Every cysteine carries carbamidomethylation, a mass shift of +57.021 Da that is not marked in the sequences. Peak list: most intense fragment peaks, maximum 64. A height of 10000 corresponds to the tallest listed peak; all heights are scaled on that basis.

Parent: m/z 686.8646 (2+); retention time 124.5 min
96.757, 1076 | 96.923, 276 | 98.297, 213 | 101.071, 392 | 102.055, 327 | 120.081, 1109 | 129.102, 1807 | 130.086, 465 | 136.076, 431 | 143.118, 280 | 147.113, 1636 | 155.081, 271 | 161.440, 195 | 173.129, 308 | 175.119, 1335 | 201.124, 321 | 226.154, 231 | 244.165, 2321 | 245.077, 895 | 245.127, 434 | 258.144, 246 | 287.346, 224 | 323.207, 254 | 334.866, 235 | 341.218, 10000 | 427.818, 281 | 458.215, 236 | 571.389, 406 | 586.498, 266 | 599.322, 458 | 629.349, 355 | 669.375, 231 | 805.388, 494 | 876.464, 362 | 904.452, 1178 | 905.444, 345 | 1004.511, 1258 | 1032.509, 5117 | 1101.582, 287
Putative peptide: DRFESIGVQPPK
Match confidence: 0.99
Explained intensity: 77%
Bonds covered: 7 of 11
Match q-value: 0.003
Protein match: AAA+ ATPase domain-containing protein (TRIADDRAFT_49668, B3RLD8)
Order taken from the database: F3-G7
Fragment ions: 101.071 immonium Q, 102.055 immonium E, 120.081 immonium F, 129.102 y1-H2O, 130.086 y1-NH3, 147.113 y1, 173.129 internal SI-CO, 201.124 internal SI, 226.154 y2-H2O, 244.165 y2, 258.144 internal SIG, 323.207 y3-H2O, 341.218 y3, 629.349 y11(2+), 805.388 b7, 904.452 b8, 1004.511 a9, 1032.509 b9, 1101.582 y10

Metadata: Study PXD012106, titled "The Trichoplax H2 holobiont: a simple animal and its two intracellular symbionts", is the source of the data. The sample analysed here came from Trichoplax sp. H2. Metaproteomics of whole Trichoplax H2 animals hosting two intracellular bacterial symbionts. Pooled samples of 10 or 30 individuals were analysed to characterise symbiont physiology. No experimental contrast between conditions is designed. The sample: material: whole animals. Digestion: trypsin. Measured on Q Exactive (HCD).